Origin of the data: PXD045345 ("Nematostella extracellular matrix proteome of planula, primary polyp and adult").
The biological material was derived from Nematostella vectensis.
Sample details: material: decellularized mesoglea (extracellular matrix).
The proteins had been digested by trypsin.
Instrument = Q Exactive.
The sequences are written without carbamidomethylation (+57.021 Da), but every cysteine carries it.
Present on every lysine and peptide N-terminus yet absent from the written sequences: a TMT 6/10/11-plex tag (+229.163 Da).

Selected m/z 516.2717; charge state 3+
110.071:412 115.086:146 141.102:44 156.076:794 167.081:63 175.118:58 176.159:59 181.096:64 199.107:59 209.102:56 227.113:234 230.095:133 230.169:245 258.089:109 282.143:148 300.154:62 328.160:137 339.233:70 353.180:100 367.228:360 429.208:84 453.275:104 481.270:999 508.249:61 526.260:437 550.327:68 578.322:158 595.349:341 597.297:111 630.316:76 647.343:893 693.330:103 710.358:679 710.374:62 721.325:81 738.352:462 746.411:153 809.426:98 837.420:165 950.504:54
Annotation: 110.071 imm. H; 156.076 y1; 181.096 int PT-H2O; 199.107 int PT; 209.102 y2-H2O; 227.113 y2; 230.095 int PC-CO; 230.169 tag ion; 258.089 int PC; 282.143 int PTT-H2O; 300.154 int PTT; 328.160 y3; 339.233 a1; 367.228 b1; 429.208 y4; 453.275 a2; 481.270 b2; 508.249 y5-H2O; 526.260 y5; 550.327 a3; 578.322 b3; 597.297 y6; 710.358 a4; 710.374 y7; 721.325 b4-NH3; 738.352 b4; 809.426 a5; 837.420 b5; 950.504 b6
Candidate: HNPCVLAPTTAH (prob. 0.99)
Mods: only the fixed ones | Theoretical neutral mass: 1545.7925 Da | Precursor error: +0.5 ppm | Share of listed intensity explained: 76% | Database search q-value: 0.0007 | Termini: one end was not made by the enzyme